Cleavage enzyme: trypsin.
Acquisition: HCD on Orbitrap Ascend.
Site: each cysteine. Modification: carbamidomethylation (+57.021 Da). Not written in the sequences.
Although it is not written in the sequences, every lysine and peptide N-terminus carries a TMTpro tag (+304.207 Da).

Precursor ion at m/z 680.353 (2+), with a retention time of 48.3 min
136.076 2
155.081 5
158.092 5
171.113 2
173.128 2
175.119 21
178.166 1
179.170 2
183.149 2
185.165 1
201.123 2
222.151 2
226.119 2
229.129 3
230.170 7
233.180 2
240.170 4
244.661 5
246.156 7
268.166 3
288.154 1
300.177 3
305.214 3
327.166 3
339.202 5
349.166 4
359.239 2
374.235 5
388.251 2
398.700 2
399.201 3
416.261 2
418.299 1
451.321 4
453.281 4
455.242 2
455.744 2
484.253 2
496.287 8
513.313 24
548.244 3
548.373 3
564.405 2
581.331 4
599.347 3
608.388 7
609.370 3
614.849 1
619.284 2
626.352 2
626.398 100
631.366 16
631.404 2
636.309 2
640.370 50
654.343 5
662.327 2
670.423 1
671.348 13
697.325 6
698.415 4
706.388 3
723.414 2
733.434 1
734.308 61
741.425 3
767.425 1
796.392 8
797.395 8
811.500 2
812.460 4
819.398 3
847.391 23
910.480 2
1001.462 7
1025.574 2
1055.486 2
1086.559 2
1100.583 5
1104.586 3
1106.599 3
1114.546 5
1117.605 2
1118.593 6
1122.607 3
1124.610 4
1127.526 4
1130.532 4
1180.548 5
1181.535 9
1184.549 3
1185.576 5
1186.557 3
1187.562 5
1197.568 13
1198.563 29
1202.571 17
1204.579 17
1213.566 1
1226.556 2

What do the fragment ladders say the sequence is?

Precursor record: m/z 680.353 | charge 2+ | neutral mass 1358.691 Da.

y series, C-terminal end first, starting from the mass of water plus a proton (19.018):
y1 175.119: +156.101 = R
y2 246.156: +71.037 = A
y3 359.239: +113.083 = L/I
y4 416.261: +57.022 = G
y5 513.313: +97.052 = P
y6 626.398: +113.085 = L/I
y7 741.425: +115.027 = D
y8 812.460: +71.035 = A
MH+ - last y ion: 547.24 = Y(+79.97) with the terminal +304.21

b ladder as read from the N-terminus, with a proton (1.007) as the base:
b1 548.244: +547.237 = Y(+79.97) with the terminal +304.21
b2 619.284: +71.040 = A
b3 734.308: +115.024 = D
b4 847.391: +113.083 = L/I
b6 1001.462: +154.071 = possibly G + P (order not shown)
b7 1114.546: +113.084 = L/I
b8 1185.576: +71.030 = A
From the last b ion up to MH+ less water: 156.11 = R

The matched peptide is Y(+79.97)ADLPGIAR, calculated mass 1358.692 Da. The mass differences alone cannot distinguish L from I.

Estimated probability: 99%
Marked peaks: [(626.398, "y6"), (734.308, "b3"), (513.313, "y5"), (847.391, "b4"), (175.119, "y1"), (631.366, "prec-H3PO4^2"), (671.348, "prec-H2O^2"), (496.287, "y5-NH3"), (246.156, "y2"), (1001.462, "b6"), (339.202, "internal-PGIA"), (155.081, "internal-PG"), (158.092, "y1-NH3"), (1185.576, "b8"), (1114.546, "b7"), (812.460, "y8"), (548.244, "b1"), (741.425, "y7"), (609.370, "y6-NH3"), (268.166, "internal-LPG"), (305.214, "intact tag"), (819.398, "a4"), (229.129, "y2-NH3"), (416.261, "y4"), (1086.559, "a7"), (359.239, "y3"), (619.284, "b2"), (723.414, "y7-H2O"), (171.113, "internal-GI"), (136.076, "Y immonium")]